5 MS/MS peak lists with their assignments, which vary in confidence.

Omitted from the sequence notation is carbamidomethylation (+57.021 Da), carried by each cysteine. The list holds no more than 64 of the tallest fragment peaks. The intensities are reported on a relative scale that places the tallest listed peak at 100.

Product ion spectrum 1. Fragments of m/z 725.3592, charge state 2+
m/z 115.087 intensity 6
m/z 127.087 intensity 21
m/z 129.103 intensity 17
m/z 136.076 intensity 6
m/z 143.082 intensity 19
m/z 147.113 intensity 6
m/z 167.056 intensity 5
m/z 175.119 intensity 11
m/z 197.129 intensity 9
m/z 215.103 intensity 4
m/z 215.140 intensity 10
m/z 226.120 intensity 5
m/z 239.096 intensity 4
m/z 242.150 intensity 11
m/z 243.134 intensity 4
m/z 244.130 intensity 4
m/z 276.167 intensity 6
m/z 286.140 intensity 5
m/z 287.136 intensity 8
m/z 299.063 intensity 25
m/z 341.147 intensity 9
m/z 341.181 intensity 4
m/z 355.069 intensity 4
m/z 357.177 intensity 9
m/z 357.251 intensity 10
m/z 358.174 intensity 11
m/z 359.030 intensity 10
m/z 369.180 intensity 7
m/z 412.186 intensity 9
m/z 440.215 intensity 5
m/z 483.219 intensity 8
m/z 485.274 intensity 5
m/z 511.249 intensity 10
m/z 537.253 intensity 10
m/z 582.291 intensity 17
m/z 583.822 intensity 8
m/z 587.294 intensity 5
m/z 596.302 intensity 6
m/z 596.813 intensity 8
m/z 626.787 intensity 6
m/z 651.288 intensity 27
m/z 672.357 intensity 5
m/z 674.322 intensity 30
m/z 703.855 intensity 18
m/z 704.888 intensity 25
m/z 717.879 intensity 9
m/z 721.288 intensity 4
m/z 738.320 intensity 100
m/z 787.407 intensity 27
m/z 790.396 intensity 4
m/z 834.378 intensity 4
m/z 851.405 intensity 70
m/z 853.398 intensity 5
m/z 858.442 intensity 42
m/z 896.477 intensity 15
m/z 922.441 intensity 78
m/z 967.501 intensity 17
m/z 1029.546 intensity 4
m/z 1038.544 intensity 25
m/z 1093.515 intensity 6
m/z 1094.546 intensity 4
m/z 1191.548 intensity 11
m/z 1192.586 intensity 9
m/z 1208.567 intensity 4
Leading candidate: AAVDK(+43.01)ALSNNM(+15.99)TR [probable, 90%]
Elemental formula: C57H100N20O22S
Fragment assignments:
m/z 115.087 intensity 6 ion a2
m/z 127.087 intensity 21 ion ?
m/z 129.103 intensity 17 ion ?
m/z 136.076 intensity 6 ion ?
m/z 143.082 intensity 19 ion b2
m/z 147.113 intensity 6 ion ?
m/z 167.056 intensity 5 ion ?
m/z 175.119 intensity 11 ion y1
m/z 197.129 intensity 9 ion ?
m/z 215.103 intensity 4 ion internal-VD
m/z 215.140 intensity 10 ion ?
m/z 226.120 intensity 5 ion ?
m/z 239.096 intensity 4 ion ?
m/z 242.150 intensity 11 ion b3
m/z 243.134 intensity 4 ion ?
m/z 244.130 intensity 4 ion ?
m/z 276.167 intensity 6 ion y2
m/z 286.140 intensity 5 ion internal-AVD
m/z 287.136 intensity 8 ion internal-DK(+43.01)
m/z 299.063 intensity 25 ion ?
m/z 341.147 intensity 9 ion ?
m/z 341.181 intensity 4 ion ?
m/z 355.069 intensity 4 ion ?
m/z 357.177 intensity 9 ion b4
m/z 357.251 intensity 10 ion ?
m/z 358.174 intensity 11 ion internal-DK(+43.01)A
m/z 359.030 intensity 10 ion ?
m/z 369.180 intensity 7 ion ?
m/z 412.186 intensity 9 ion ?
m/z 440.215 intensity 5 ion ?
m/z 483.219 intensity 8 ion ?
m/z 485.274 intensity 5 ion ?
m/z 511.249 intensity 10 ion b5-NH3
m/z 537.253 intensity 10 ion ?
m/z 582.291 intensity 17 ion b6-NH3
m/z 583.822 intensity 8 ion ?
m/z 587.294 intensity 5 ion y5-CH4SO
m/z 596.302 intensity 6 ion ?
m/z 596.813 intensity 8 ion ?
m/z 626.787 intensity 6 ion ?
m/z 651.288 intensity 27 ion y5
m/z 672.357 intensity 5 ion ?
m/z 674.322 intensity 30 ion y6-CH4SO
m/z 703.855 intensity 18 ion ?
m/z 704.888 intensity 25 ion ?
m/z 717.879 intensity 9 ion ?
m/z 721.288 intensity 4 ion y6-NH3
m/z 738.320 intensity 100 ion y6
m/z 787.407 intensity 27 ion y7-CH4SO
m/z 790.396 intensity 4 ion ?
m/z 834.378 intensity 4 ion y7-NH3
m/z 851.405 intensity 70 ion y7
m/z 853.398 intensity 5 ion ?
m/z 858.442 intensity 42 ion y8-CH4SO
m/z 896.477 intensity 15 ion ?
m/z 922.441 intensity 78 ion y8
m/z 967.501 intensity 17 ion ?
m/z 1029.546 intensity 4 ion y9-CH4SO
m/z 1038.544 intensity 25 ion ?
m/z 1093.515 intensity 6 ion ?
m/z 1094.546 intensity 4 ion ?
m/z 1191.548 intensity 11 ion y10-NH3
m/z 1192.586 intensity 9 ion ?
m/z 1208.567 intensity 4 ion y10

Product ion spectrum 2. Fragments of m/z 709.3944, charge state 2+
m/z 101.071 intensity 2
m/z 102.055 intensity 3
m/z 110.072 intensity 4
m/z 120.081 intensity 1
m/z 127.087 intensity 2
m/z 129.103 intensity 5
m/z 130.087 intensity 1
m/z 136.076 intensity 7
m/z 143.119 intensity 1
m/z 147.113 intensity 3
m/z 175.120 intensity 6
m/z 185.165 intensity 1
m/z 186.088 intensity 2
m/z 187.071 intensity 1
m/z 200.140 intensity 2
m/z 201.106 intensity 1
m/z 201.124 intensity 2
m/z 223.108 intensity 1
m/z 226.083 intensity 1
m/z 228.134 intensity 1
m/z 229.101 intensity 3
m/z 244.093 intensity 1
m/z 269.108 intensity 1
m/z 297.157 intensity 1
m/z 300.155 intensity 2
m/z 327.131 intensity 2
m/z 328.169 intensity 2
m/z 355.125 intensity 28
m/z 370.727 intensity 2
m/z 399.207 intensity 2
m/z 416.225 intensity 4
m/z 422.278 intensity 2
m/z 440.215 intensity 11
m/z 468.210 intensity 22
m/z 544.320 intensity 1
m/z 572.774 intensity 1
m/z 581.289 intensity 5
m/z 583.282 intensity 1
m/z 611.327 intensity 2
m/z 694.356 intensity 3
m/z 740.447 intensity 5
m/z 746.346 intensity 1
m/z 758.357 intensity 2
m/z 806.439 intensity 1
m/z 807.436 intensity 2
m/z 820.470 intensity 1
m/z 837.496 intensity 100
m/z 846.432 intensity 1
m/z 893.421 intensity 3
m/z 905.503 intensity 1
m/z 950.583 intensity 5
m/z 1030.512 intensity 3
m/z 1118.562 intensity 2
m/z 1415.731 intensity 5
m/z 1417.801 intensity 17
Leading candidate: AN(-17.03)GEIIPPVKPGSR [possible, 55%]
Fragment assignments:
m/z 101.071 intensity 2 ion ?
m/z 102.055 intensity 3 ion E immonium
m/z 110.072 intensity 4 ion ?
m/z 120.081 intensity 1 ion ?
m/z 127.087 intensity 2 ion ?
m/z 129.103 intensity 5 ion ?
m/z 130.087 intensity 1 ion ?
m/z 136.076 intensity 7 ion ?
m/z 143.119 intensity 1 ion ?
m/z 147.113 intensity 3 ion ?
m/z 175.120 intensity 6 ion y1
m/z 185.165 intensity 1 ion ?
m/z 186.088 intensity 2 ion ?
m/z 187.071 intensity 1 ion internal-GE
m/z 200.140 intensity 2 ion ?
m/z 201.106 intensity 1 ion ?
m/z 201.124 intensity 2 ion ?
m/z 223.108 intensity 1 ion ?
m/z 226.083 intensity 1 ion b3
m/z 228.134 intensity 1 ion ?
m/z 229.101 intensity 3 ion ?
m/z 244.093 intensity 1 ion ?
m/z 269.108 intensity 1 ion ?
m/z 297.157 intensity 1 ion ?
m/z 300.155 intensity 2 ion internal-GEI
m/z 327.131 intensity 2 ion a4
m/z 328.169 intensity 2 ion ?
m/z 355.125 intensity 28 ion b4
m/z 370.727 intensity 2 ion y7^2+
m/z 399.207 intensity 2 ion ?
m/z 416.225 intensity 4 ion y4
m/z 422.278 intensity 2 ion internal-PPVK
m/z 440.215 intensity 11 ion a5
m/z 468.210 intensity 22 ion b5
m/z 544.320 intensity 1 ion y5
m/z 572.774 intensity 1 ion ?
m/z 581.289 intensity 5 ion b6
m/z 583.282 intensity 1 ion ?
m/z 611.327 intensity 2 ion ?
m/z 694.356 intensity 3 ion ?
m/z 740.447 intensity 5 ion y7
m/z 746.346 intensity 1 ion ?
m/z 758.357 intensity 2 ion ?
m/z 806.439 intensity 1 ion ?
m/z 807.436 intensity 2 ion ?
m/z 820.470 intensity 1 ion y8-NH3
m/z 837.496 intensity 100 ion y8
m/z 846.432 intensity 1 ion ?
m/z 893.421 intensity 3 ion ?
m/z 905.503 intensity 1 ion ?
m/z 950.583 intensity 5 ion y9
m/z 1030.512 intensity 3 ion ?
m/z 1118.562 intensity 2 ion ?
m/z 1415.731 intensity 5 ion ?
m/z 1417.801 intensity 17 ion ?

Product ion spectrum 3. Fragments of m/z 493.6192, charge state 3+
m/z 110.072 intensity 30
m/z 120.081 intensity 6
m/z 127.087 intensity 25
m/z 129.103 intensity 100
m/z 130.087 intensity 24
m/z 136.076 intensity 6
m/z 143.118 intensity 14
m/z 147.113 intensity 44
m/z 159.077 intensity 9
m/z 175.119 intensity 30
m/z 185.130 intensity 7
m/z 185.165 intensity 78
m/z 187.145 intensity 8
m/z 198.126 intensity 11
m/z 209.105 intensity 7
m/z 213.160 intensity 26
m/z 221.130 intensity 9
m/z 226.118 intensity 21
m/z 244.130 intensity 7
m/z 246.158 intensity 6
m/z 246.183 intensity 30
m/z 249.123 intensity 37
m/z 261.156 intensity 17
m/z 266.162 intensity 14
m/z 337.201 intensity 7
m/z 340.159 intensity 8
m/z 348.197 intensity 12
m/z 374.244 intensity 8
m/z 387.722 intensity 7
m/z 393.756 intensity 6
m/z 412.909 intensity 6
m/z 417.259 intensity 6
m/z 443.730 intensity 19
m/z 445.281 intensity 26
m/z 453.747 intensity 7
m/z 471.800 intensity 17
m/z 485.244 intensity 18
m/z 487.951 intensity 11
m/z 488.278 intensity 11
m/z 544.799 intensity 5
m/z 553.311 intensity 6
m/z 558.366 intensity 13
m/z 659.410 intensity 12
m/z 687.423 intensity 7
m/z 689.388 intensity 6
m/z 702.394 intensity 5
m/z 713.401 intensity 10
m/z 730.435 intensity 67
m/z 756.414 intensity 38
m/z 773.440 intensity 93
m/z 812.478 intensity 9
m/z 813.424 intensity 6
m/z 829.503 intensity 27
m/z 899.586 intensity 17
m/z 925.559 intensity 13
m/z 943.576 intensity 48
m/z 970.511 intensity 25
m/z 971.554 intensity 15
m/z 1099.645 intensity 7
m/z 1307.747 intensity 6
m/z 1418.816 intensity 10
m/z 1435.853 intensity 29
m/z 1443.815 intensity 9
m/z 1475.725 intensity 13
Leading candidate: K(+43.01)AHKPGSATIALNK [possible, 55%]; else KAHK(+43.01)PGSATIALNK [unlikely, 25%]; else (+43.01)-KAHKPGSATIALNK [unlikely, 5%]
Fragment assignments under the best match:
m/z 110.072 intensity 30 ion H immonium
m/z 120.081 intensity 6 ion ?
m/z 127.087 intensity 25 ion ?
m/z 129.103 intensity 100 ion y1-H2O
m/z 130.087 intensity 24 ion y1-NH3
m/z 136.076 intensity 6 ion ?
m/z 143.118 intensity 14 ion ?
m/z 147.113 intensity 44 ion y1
m/z 159.077 intensity 9 ion ?
m/z 175.119 intensity 30 ion ?
m/z 185.130 intensity 7 ion ?
m/z 185.165 intensity 78 ion ?
m/z 187.145 intensity 8 ion ?
m/z 198.126 intensity 11 ion ?
m/z 209.105 intensity 7 ion ?
m/z 213.160 intensity 26 ion ?
m/z 221.130 intensity 9 ion ?
m/z 226.118 intensity 21 ion b2-NH3
m/z 244.130 intensity 7 ion y2-NH3
m/z 246.158 intensity 6 ion ?
m/z 246.183 intensity 30 ion ?
m/z 249.123 intensity 37 ion ?
m/z 261.156 intensity 17 ion y2
m/z 266.162 intensity 14 ion ?
m/z 337.201 intensity 7 ion internal-AHK
m/z 340.159 intensity 8 ion ?
m/z 348.197 intensity 12 ion ?
m/z 374.244 intensity 8 ion y3
m/z 387.722 intensity 7 ion ?
m/z 393.756 intensity 6 ion ?
m/z 412.909 intensity 6 ion y12^3+
m/z 417.259 intensity 6 ion ?
m/z 443.730 intensity 19 ion ?
m/z 445.281 intensity 26 ion y4
m/z 453.747 intensity 7 ion ?
m/z 471.800 intensity 17 ion ?
m/z 485.244 intensity 18 ion ?
m/z 487.951 intensity 11 ion parent-NH3^3+
m/z 488.278 intensity 11 ion ?
m/z 544.799 intensity 5 ion b11-NH3^2+
m/z 553.311 intensity 6 ion b11^2+
m/z 558.366 intensity 13 ion y5
m/z 659.410 intensity 12 ion y6
m/z 687.423 intensity 7 ion ?
m/z 689.388 intensity 6 ion ?
m/z 702.394 intensity 5 ion ?
m/z 713.401 intensity 10 ion ?
m/z 730.435 intensity 67 ion ?
m/z 756.414 intensity 38 ion ?
m/z 773.440 intensity 93 ion ?
m/z 812.478 intensity 9 ion ?
m/z 813.424 intensity 6 ion ?
m/z 829.503 intensity 27 ion ?
m/z 899.586 intensity 17 ion ?
m/z 925.559 intensity 13 ion ?
m/z 943.576 intensity 48 ion ?
m/z 970.511 intensity 25 ion ?
m/z 971.554 intensity 15 ion y10
m/z 1099.645 intensity 7 ion y11
m/z 1307.747 intensity 6 ion y13
m/z 1418.816 intensity 10 ion ?
m/z 1435.853 intensity 29 ion ?
m/z 1443.815 intensity 9 ion ?
m/z 1475.725 intensity 13 ion ?

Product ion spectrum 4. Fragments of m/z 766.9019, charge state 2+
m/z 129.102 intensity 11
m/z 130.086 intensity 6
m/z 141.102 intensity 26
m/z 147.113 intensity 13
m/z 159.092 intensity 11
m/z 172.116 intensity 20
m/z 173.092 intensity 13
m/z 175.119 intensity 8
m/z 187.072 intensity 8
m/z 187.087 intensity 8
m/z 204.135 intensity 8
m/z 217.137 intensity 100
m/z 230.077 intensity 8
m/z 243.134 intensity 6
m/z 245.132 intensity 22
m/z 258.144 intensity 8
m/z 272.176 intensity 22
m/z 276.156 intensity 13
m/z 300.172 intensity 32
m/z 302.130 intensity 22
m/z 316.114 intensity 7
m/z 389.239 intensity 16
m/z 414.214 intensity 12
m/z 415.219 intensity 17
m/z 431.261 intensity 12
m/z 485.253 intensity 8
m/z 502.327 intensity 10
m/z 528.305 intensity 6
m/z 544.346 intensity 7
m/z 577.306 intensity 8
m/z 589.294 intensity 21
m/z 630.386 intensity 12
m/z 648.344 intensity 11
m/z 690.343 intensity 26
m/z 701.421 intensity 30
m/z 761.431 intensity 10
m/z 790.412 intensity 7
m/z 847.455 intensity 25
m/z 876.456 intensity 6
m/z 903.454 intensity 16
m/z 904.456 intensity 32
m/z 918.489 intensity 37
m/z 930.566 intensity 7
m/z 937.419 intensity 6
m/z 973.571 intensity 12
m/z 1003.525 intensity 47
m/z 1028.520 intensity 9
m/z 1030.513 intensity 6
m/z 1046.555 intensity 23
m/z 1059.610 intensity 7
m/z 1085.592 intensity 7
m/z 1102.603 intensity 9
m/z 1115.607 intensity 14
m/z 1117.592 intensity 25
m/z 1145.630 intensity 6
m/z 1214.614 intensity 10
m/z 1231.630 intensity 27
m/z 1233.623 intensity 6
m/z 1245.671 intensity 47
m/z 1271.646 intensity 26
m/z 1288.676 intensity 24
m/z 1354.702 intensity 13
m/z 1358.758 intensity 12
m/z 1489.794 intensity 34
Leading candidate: LWNAQASSEINLGK as its M+2 isotope [confident, 99%]
Elemental formula: C67H107N19O22
Fragment assignments:
m/z 129.102 intensity 11 ion y1-H2O
m/z 130.086 intensity 6 ion y1-NH3
m/z 141.102 intensity 26 ion ?
m/z 147.113 intensity 13 ion y1
m/z 159.092 intensity 11 ion W immonium
m/z 172.116 intensity 20 ion ?
m/z 173.092 intensity 13 ion ?
m/z 175.119 intensity 8 ion ?
m/z 187.072 intensity 8 ion ?
m/z 187.087 intensity 8 ion ?
m/z 204.135 intensity 8 ion y2
m/z 217.137 intensity 100 ion ?
m/z 230.077 intensity 8 ion ?
m/z 243.134 intensity 6 ion ?
m/z 245.132 intensity 22 ion ?
m/z 258.144 intensity 8 ion ?
m/z 272.176 intensity 22 ion a2
m/z 276.156 intensity 13 ion ?
m/z 300.172 intensity 32 ion b2
m/z 302.130 intensity 22 ion ?
m/z 316.114 intensity 7 ion ?
m/z 389.239 intensity 16 ion ?
m/z 414.214 intensity 12 ion b3
m/z 415.219 intensity 17 ion ?
m/z 431.261 intensity 12 ion y4
m/z 485.253 intensity 8 ion b4
m/z 502.327 intensity 10 ion ?
m/z 528.305 intensity 6 ion ?
m/z 544.346 intensity 7 ion y5
m/z 577.306 intensity 8 ion ?
m/z 589.294 intensity 21 ion ?
m/z 630.386 intensity 12 ion ?
m/z 648.344 intensity 11 ion ?
m/z 690.343 intensity 26 ion ?
m/z 701.421 intensity 30 ion ?
m/z 761.431 intensity 10 ion ?
m/z 790.412 intensity 7 ion ?
m/z 847.455 intensity 25 ion y8
m/z 876.456 intensity 6 ion ?
m/z 903.454 intensity 16 ion ?
m/z 904.456 intensity 32 ion ?
m/z 918.489 intensity 37 ion y9
m/z 930.566 intensity 7 ion ?
m/z 937.419 intensity 6 ion ?
m/z 973.571 intensity 12 ion ?
m/z 1003.525 intensity 47 ion ?
m/z 1028.520 intensity 9 ion ?
m/z 1030.513 intensity 6 ion ?
m/z 1046.555 intensity 23 ion y10
m/z 1059.610 intensity 7 ion ?
m/z 1085.592 intensity 7 ion ?
m/z 1102.603 intensity 9 ion ?
m/z 1115.607 intensity 14 ion ?
m/z 1117.592 intensity 25 ion y11
m/z 1145.630 intensity 6 ion ?
m/z 1214.614 intensity 10 ion y12-NH3
m/z 1231.630 intensity 27 ion y12
m/z 1233.623 intensity 6 ion ?
m/z 1245.671 intensity 47 ion ?
m/z 1271.646 intensity 26 ion ?
m/z 1288.676 intensity 24 ion ?
m/z 1354.702 intensity 13 ion ?
m/z 1358.758 intensity 12 ion ?
m/z 1489.794 intensity 34 ion ?

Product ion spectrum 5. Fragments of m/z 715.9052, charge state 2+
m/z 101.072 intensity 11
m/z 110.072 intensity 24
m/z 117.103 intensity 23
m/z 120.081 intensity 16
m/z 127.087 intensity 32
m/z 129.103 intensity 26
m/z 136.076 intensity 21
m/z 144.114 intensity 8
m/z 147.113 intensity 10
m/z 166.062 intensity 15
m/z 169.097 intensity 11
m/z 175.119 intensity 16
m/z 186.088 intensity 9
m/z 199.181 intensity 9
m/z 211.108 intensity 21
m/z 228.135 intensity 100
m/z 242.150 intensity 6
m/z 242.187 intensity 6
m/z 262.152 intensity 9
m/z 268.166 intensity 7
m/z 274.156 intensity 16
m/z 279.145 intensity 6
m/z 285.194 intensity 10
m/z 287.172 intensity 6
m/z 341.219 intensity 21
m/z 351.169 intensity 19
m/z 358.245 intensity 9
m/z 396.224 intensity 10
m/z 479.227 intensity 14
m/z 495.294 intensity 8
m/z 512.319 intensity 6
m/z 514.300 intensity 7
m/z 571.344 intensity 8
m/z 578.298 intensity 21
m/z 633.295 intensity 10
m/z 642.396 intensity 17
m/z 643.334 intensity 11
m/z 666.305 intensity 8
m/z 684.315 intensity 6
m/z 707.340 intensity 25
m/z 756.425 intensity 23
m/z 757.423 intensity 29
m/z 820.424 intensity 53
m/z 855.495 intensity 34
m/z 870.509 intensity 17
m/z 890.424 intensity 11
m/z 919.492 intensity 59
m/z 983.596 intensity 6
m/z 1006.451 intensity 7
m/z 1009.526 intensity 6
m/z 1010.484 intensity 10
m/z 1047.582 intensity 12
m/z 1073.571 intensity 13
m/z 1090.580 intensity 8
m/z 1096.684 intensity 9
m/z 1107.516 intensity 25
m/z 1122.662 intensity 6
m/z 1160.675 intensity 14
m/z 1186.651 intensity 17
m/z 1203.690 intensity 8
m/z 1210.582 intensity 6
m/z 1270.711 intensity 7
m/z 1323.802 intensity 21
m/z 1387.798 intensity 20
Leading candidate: VQLK(+43.01)VLEVQGM(+15.99)K [probable, 90%]
Elemental formula: C62H111N17O19S
Fragment assignments:
m/z 101.072 intensity 11 ion Q immonium
m/z 110.072 intensity 24 ion ?
m/z 117.103 intensity 23 ion ?
m/z 120.081 intensity 16 ion ?
m/z 127.087 intensity 32 ion ?
m/z 129.103 intensity 26 ion y1-H2O
m/z 136.076 intensity 21 ion ?
m/z 144.114 intensity 8 ion ?
m/z 147.113 intensity 10 ion y1
m/z 166.062 intensity 15 ion ?
m/z 169.097 intensity 11 ion ?
m/z 175.119 intensity 16 ion ?
m/z 186.088 intensity 9 ion ?
m/z 199.181 intensity 9 ion ?
m/z 211.108 intensity 21 ion b2-NH3
m/z 228.135 intensity 100 ion b2
m/z 242.150 intensity 6 ion ?
m/z 242.187 intensity 6 ion ?
m/z 262.152 intensity 9 ion ?
m/z 268.166 intensity 7 ion ?
m/z 274.156 intensity 16 ion ?
m/z 279.145 intensity 6 ion ?
m/z 285.194 intensity 10 ion ?
m/z 287.172 intensity 6 ion y3-CH4SO
m/z 341.219 intensity 21 ion b3
m/z 351.169 intensity 19 ion y3
m/z 358.245 intensity 9 ion ?
m/z 396.224 intensity 10 ion ?
m/z 479.227 intensity 14 ion y4
m/z 495.294 intensity 8 ion b4-NH3
m/z 512.319 intensity 6 ion b4
m/z 514.300 intensity 7 ion y5-CH4SO
m/z 571.344 intensity 8 ion ?
m/z 578.298 intensity 21 ion y5
m/z 633.295 intensity 10 ion ?
m/z 642.396 intensity 17 ion ?
m/z 643.334 intensity 11 ion ?
m/z 666.305 intensity 8 ion ?
m/z 684.315 intensity 6 ion ?
m/z 707.340 intensity 25 ion y6
m/z 756.425 intensity 23 ion y7-CH4SO
m/z 757.423 intensity 29 ion ?
m/z 820.424 intensity 53 ion y7
m/z 855.495 intensity 34 ion y8-CH4SO
m/z 870.509 intensity 17 ion ?
m/z 890.424 intensity 11 ion ?
m/z 919.492 intensity 59 ion y8
m/z 983.596 intensity 6 ion ?
m/z 1006.451 intensity 7 ion ?
m/z 1009.526 intensity 6 ion ?
m/z 1010.484 intensity 10 ion ?
m/z 1047.582 intensity 12 ion ?
m/z 1073.571 intensity 13 ion y9-NH3
m/z 1090.580 intensity 8 ion ?
m/z 1096.684 intensity 9 ion ?
m/z 1107.516 intensity 25 ion ?
m/z 1122.662 intensity 6 ion ?
m/z 1160.675 intensity 14 ion ?
m/z 1186.651 intensity 17 ion y10-NH3
m/z 1203.690 intensity 8 ion ?
m/z 1210.582 intensity 6 ion ?
m/z 1270.711 intensity 7 ion ?
m/z 1323.802 intensity 21 ion ?
m/z 1387.798 intensity 20 ion ?

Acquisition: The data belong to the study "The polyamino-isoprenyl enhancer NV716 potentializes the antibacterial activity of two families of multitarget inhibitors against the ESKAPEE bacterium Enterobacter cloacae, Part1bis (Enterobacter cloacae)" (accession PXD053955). organism=Enterobacter cloacae. Proteolytic enzyme: trypsin. MS instrument: Q Exactive Plus. Note that fragments of known charge are reported as if singly charged.